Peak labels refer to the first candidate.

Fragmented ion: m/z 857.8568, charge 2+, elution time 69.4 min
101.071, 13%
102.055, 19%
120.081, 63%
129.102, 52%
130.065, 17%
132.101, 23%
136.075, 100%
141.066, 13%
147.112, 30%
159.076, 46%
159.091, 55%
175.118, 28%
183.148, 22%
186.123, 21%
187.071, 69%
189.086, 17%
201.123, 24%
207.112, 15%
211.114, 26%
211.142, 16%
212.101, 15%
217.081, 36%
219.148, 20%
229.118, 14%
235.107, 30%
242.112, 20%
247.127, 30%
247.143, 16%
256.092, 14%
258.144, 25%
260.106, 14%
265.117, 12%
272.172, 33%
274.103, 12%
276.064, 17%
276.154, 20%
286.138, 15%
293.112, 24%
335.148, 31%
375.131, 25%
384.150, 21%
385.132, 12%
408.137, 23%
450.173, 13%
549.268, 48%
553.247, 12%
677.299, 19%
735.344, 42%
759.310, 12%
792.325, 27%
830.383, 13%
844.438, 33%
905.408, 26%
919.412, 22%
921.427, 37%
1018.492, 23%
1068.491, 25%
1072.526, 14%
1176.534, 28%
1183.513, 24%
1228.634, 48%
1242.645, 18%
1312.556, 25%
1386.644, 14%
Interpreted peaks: 147.112 = y1 +K, 276.154 = y2 +E, 549.268 = y4 +C[+57.0215]I, 735.344 = y5 +W, 921.427 = y6 +W, 1068.491 = y7 +F, 1183.513 = y8 +D, 1312.556 = y9 +E, 187.071 = b2 +GE, 274.103 = b3 +S, 129.102 = y1-18, 258.144 = y2-18, 256.092 = b3-18, 385.132 = b4-18, 159.076 = a2, 102.055 = immonium E, 120.081 = immonium F, 159.091 = immonium W
Assignment: GESEEDFWWC[+57.0215]IEK
Certainty: high
Modified residues: carbamidomethylation on C10 | Monoisotopic mass: 1713.6981 Da | Intensity explained: 37% | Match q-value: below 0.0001 | Protein match: Adenosylhomocysteinase (LOC116289498, A0A6P8H9S9) | Residues whose order the peaks leave open: G1-E2, C10-I11

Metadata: The sample is from Actinia fragacea. Protease used: trypsin. MS/MS acquired on Q Exactive HF.